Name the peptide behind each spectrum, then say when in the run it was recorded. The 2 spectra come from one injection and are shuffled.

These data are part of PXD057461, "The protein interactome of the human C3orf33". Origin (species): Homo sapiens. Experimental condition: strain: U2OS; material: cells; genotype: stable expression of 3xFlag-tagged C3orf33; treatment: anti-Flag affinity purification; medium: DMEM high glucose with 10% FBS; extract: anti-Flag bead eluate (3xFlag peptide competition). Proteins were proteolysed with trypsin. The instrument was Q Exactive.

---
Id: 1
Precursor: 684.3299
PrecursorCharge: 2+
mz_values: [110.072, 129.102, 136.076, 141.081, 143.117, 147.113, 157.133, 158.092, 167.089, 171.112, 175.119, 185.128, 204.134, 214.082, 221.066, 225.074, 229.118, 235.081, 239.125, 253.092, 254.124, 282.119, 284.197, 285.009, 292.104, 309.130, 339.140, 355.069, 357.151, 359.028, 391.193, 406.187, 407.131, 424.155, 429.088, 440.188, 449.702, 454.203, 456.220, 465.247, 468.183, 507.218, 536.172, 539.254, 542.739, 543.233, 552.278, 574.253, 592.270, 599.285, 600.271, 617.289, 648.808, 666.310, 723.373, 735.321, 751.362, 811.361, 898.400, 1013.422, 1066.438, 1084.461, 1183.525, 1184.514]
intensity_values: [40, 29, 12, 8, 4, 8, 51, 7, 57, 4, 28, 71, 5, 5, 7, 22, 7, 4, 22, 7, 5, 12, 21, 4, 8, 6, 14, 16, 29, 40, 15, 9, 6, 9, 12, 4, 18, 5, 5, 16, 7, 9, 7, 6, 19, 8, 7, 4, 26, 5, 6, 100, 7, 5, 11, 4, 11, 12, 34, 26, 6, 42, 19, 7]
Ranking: {"ALVADSH(+57.02)PESER": "probable"}
What each peak is: y1 = 175.119, y3 = 391.193, y5 = 617.289, y6 = 811.361, y6²⁺ = 406.187, y7 = 898.400, y7²⁺ = 449.702, y8 = 1013.422, y8²⁺ = 507.218, y9 = 1084.461, y9²⁺ = 542.739, y10 = 1183.525, y10²⁺ = 592.270, y11²⁺ = 648.808, b2 = 185.128, b3 = 284.197, b7 = 751.362, y1-NH3 = 158.092, y5-H2O = 599.285, y5-NH3 = 600.271, y9-H2O = 1066.438, a2 = 157.133, a7 = 723.373, int(VA-CO) = 143.117, int(VA) = 171.112, int(SH(+57.02)-CO) = 254.124, int(SH(+57.02)) = 282.119, int(ADSH(+57.02)) = 468.183, Imm-H = 110.072
Elution time: 12.8 minutes

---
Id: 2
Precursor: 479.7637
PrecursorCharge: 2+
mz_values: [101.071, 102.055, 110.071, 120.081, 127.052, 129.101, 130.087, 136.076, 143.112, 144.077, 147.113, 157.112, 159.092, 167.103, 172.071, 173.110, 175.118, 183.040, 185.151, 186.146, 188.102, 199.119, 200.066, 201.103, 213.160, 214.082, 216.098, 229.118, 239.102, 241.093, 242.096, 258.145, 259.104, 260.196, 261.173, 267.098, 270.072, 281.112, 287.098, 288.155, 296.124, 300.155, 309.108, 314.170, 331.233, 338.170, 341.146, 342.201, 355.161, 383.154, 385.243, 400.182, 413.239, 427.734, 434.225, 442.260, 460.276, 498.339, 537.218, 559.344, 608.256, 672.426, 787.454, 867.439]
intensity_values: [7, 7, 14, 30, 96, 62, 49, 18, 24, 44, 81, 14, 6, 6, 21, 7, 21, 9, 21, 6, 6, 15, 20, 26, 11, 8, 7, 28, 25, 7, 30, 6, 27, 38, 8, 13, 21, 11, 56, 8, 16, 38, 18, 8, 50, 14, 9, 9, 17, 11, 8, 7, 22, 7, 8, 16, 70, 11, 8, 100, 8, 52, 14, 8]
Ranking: {"(+57.02)-NDLVEALK": "probable"}
What each peak is: y1 = 147.113, y2 = 260.196, y3 = 331.233, y4 = 460.276, y5 = 559.344, y6 = 672.426, y7 = 787.454, b1 = 172.071, b2 = 287.098, b3 = 400.182, y1-H2O = 129.101, y1-NH3 = 130.087, b2-NH3 = 270.072, b3-NH3 = 383.154, a1 = 144.077, a2 = 259.104, int(LV) = 213.160, int(DL) = 229.118, int(VEA) = 300.155, int(EAL) = 314.170, int(LVE) = 342.201, int(LVEA) = 413.239, Imm-E = 102.055
Elution time: 36.5 minutes